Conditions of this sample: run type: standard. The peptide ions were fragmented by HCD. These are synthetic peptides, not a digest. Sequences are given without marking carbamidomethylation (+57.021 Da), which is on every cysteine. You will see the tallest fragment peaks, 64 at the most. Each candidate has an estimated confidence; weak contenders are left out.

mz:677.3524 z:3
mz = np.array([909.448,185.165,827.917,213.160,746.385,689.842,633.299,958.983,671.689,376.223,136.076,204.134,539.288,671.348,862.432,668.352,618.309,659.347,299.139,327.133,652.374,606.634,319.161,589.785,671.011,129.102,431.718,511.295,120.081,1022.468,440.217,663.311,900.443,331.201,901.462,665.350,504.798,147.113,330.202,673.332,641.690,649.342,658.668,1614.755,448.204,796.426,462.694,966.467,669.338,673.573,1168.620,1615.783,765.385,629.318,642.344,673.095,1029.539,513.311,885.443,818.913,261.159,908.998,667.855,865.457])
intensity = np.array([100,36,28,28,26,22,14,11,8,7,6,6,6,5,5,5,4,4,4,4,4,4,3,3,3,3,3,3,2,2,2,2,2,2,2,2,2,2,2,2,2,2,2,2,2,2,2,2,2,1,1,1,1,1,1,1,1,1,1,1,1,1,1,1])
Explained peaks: 909.448: y15++, 185.165: a2, 827.917: y14++, 213.160: b2, 746.385: y13++, 689.842: y12++, 633.299: y11++, 958.983: y16++, 671.689: p-H2O+++ isotope, 376.223: b3, 136.076: Y immonium, 204.134: y2, 539.288: b4, 671.348: p-H2O+++, 862.432: y8, 618.309: y6, 299.139: internal-YY-CO, 327.133: internal-YY, 652.374: b5, 606.634: y15+++, 319.161: y3, 589.785: y10++, 129.102: y1-H2O, 431.718: y8++, 511.295: a4, 120.081: F immonium, 1022.468: y9, 440.217: internal-YYI, 900.443: y15-H2O++, 504.798: b8++, 147.113: y1, 448.204: y4, 1168.620: b9, 765.385: y7, 818.913: y14-H2O++
Rank 1: IVYYILSRCPFGIEDGK, 99%
Mods: only the fixed ones
Chemical formula: C94H144N22O26S
Calculated monoisotopic mass: 2029.0343 Da
Mass error: +0.5 ppm
Backbone bonds with an ion: 15 of 16
Precursor neutral mass: 2029.035 Da
Stretches of unproven order: G12-I13